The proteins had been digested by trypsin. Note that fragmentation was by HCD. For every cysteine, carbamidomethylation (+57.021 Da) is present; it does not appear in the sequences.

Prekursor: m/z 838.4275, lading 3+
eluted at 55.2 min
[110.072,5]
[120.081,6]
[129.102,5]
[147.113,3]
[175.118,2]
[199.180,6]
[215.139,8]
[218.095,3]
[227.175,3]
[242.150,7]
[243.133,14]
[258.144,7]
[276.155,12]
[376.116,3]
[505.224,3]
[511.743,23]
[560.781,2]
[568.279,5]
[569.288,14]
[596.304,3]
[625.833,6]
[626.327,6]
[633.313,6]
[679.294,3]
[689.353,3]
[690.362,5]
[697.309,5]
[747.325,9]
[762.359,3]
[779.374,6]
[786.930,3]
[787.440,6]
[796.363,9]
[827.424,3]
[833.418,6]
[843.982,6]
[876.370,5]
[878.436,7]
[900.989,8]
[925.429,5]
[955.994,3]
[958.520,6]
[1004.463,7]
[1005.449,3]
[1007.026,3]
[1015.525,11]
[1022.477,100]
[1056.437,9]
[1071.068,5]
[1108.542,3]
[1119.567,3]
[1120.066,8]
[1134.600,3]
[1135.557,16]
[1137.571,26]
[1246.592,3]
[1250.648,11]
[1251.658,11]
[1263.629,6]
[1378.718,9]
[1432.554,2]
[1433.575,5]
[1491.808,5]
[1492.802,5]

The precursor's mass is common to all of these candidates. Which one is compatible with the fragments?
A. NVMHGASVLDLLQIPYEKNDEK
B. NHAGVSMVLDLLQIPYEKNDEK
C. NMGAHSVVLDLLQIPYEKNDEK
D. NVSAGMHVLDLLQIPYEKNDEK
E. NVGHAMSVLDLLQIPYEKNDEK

C, which is NMGAHSVVLDLLQIPYEKNDEK. A count of matched b and y ions gives 20 for A, 20 for B, 22 for C, 20 for D and 20 for E.

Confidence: confident, 99%
Interpreted peaks:
* 110.072 = immonium H
* 129.102 = y1-H2O+
* 147.113 = y1+
* 199.180 = internal-LL-CO
* 218.095 = a2+
* 227.175 = internal-LL
* 242.150 = internal-LQ
* 258.144 = y2-H2O+
* 276.155 = y2+
* 505.224 = y4+
* 511.743 = y8++
* 560.781 = b11-NH3++
* 568.279 = y9++
* 569.288 = b11++
* 625.833 = b12++
* 633.313 = y5+
* 679.294 = b7-H2O+
* 697.309 = b7+
* 747.325 = internal-PYEKND
* 762.359 = y6+
* 796.363 = b8+
* 925.429 = y7+
* 958.520 = y16++
* 1004.463 = y8-H2O+
* 1005.449 = y8-NH3+
* 1022.477 = y8+
* 1119.567 = b20++
* 1134.600 = y20++
* 1135.557 = y9+
* 1137.571 = b11+
* 1246.592 = y10-NH3+
* 1250.648 = b12+
* 1251.658 = b12+ isotope
* 1263.629 = y10+
* 1378.718 = b13+
* 1491.808 = b14+
* 1492.802 = b14+ isotope